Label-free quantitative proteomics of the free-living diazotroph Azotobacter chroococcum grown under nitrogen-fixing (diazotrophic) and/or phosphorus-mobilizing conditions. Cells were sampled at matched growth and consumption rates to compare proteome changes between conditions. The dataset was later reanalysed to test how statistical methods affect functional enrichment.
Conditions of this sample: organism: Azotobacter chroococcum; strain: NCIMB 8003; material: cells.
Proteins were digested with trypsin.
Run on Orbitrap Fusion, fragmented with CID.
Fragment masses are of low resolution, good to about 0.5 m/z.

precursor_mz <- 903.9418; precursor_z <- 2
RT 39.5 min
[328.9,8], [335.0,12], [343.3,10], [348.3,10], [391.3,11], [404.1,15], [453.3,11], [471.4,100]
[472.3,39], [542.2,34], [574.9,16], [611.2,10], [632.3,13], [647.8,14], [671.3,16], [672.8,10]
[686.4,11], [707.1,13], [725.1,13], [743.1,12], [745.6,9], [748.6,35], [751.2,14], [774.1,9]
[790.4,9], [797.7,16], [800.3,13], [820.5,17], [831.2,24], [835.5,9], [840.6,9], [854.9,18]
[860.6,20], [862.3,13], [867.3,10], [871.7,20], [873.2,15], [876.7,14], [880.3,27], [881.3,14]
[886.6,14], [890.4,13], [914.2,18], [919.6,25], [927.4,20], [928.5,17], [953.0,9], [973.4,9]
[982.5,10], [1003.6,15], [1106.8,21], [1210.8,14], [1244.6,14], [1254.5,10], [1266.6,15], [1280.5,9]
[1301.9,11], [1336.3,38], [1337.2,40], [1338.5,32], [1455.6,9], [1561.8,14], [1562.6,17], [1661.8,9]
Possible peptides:
- ESFEATSQGAEQAPQVK, highly likely
Modified residues: none | Chemical formula: C76H119N21O30 | Calculated monoisotopic mass: 1805.8432 Da | Precursor error: +14.3 ppm | Share of listed intensity explained: 26% | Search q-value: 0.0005 | Measured neutral mass: 1805.869 Da | Order not shown by the fragments: E1-Q8, G9-Q12, P14-K17
Interpreted peaks:
471.4 y4
542.2 y5
927.4 y9
880.3 b8
1336.3 b13
862.3 b8-18
472.3 y4 isotope
881.3 b8 isotope